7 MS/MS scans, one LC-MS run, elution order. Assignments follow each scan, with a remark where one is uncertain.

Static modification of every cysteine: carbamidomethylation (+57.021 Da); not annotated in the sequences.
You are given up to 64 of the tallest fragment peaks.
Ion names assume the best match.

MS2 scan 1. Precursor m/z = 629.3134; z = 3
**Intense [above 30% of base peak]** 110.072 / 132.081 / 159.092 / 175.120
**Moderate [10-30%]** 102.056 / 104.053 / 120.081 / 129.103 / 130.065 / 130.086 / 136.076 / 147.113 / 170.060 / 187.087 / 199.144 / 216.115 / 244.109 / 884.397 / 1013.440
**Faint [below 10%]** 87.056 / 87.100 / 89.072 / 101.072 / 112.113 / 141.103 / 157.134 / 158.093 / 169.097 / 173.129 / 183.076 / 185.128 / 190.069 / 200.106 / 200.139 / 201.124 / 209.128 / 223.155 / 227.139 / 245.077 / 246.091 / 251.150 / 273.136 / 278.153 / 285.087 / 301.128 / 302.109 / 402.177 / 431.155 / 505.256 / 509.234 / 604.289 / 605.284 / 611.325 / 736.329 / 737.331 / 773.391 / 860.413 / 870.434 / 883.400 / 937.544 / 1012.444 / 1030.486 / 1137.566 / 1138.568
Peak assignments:
- immonium E, 102.056
- immonium M, 104.053
- immonium H, 110.072
- immonium F, 120.081
- y1-18, 129.103
- y1-17, 130.086
- y1, 147.113
Top candidate: FAVHGDTRATGREM(ox)HGK (0.35); HIEWESVLTNTAGCLR (0.05)
More than one peptide fits the precursor and some of the fragments.

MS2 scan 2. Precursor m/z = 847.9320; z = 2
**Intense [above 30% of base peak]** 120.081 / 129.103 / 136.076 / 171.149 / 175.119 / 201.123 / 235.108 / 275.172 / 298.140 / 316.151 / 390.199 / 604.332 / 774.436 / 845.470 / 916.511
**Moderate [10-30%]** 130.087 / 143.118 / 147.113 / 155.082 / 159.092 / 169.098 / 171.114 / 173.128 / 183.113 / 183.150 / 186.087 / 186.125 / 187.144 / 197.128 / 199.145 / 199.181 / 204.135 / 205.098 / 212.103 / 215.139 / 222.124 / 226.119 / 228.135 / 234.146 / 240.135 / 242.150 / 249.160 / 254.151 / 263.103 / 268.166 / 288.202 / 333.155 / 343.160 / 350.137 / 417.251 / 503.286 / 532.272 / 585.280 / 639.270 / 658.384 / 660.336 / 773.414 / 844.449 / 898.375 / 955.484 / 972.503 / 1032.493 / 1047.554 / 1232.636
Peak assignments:
- immonium F, 120.081
- y1-18, 129.103
- y1-17, 130.087
- y1, 147.113
- a2, 173.128
- b2-18, 183.113
- y2-18, 186.125
- b2, 201.123
- y2, 204.135
- AGL internal, 242.150
- y3, 275.172
- b3-18, 298.140
- b3, 316.151
- FGQ internal, 333.155
- SDF internal, 350.137
- y4, 390.199
- y5, 503.286
- y6, 604.332
- y8, 774.436
- y9, 845.470
- y10, 916.511
- y11, 1047.554
- y13, 1232.636
Top candidate: ISDFGQMAAGLTIDAGK (0.99)
Precursor mass error: +8.8 ppm
Species: Felis catus

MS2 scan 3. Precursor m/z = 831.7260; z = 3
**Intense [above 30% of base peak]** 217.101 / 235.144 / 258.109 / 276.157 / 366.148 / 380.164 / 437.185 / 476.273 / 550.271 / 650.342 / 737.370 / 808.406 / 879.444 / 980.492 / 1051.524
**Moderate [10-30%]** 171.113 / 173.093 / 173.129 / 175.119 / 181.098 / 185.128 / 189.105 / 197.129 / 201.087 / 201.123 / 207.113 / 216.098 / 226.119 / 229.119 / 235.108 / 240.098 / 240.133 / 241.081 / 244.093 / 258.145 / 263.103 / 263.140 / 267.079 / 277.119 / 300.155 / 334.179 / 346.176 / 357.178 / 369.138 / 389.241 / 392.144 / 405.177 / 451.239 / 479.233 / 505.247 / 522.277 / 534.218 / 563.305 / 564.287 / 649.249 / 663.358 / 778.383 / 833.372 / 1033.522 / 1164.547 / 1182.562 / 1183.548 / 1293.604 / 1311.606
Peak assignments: -
Top candidate: unassigned

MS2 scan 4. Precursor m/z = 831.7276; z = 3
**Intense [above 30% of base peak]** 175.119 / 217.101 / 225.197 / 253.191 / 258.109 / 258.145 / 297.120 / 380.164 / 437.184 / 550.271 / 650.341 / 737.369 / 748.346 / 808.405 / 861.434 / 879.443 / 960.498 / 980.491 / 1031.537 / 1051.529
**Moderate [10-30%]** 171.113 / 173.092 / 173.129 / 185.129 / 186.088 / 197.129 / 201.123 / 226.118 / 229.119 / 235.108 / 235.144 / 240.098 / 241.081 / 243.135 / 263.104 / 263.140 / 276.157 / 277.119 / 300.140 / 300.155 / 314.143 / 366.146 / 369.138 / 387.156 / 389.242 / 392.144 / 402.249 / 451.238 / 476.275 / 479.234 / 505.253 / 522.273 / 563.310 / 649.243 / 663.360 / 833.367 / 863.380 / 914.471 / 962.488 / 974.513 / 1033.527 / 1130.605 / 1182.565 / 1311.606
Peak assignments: -
Top candidate: not identified

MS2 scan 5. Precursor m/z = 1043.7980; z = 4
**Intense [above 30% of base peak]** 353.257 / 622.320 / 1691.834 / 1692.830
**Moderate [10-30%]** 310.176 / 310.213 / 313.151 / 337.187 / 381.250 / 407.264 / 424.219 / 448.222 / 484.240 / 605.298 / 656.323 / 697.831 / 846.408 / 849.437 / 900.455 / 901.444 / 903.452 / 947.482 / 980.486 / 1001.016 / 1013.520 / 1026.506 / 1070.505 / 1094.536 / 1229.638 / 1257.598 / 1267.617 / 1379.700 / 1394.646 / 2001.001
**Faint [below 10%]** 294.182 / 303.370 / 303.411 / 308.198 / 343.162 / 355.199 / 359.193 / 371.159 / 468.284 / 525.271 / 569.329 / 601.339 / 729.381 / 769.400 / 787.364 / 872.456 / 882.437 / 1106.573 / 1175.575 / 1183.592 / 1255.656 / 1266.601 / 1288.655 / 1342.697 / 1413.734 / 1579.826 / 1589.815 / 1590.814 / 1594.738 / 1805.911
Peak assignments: -
Top candidate: no reliable match

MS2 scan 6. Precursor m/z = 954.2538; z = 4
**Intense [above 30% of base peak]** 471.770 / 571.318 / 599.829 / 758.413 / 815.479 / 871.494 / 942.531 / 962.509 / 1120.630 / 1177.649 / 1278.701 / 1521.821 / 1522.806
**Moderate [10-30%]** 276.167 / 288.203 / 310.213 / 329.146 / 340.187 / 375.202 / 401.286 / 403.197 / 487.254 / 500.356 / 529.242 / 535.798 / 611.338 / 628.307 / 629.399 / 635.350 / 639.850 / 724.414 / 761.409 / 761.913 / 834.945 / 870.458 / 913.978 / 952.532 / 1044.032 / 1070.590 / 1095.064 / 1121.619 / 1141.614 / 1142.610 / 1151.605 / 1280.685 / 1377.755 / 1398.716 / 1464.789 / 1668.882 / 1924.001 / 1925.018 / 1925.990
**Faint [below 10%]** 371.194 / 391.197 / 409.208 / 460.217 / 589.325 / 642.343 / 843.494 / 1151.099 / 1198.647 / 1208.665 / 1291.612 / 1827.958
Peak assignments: -
Top candidate: unidentified

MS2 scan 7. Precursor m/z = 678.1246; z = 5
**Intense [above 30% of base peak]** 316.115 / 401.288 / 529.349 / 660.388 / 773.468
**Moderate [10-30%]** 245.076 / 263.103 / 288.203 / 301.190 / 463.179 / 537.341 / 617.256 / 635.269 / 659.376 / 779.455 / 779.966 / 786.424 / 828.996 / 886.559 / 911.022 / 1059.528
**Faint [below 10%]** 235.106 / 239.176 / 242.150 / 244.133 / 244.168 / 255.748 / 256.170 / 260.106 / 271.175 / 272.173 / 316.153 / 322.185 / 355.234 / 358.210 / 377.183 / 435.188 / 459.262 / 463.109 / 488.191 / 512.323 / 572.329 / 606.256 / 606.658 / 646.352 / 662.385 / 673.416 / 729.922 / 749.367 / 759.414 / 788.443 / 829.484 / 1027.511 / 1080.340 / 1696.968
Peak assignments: -
Top candidate: no reliable match

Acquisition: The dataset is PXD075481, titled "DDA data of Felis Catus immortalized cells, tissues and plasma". The material is from Felis catus. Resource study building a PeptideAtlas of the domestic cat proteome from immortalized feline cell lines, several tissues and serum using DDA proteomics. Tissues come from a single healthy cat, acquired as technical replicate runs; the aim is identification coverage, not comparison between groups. The digestion used trypsin. These are HCD spectra acquired on Q Exactive HF.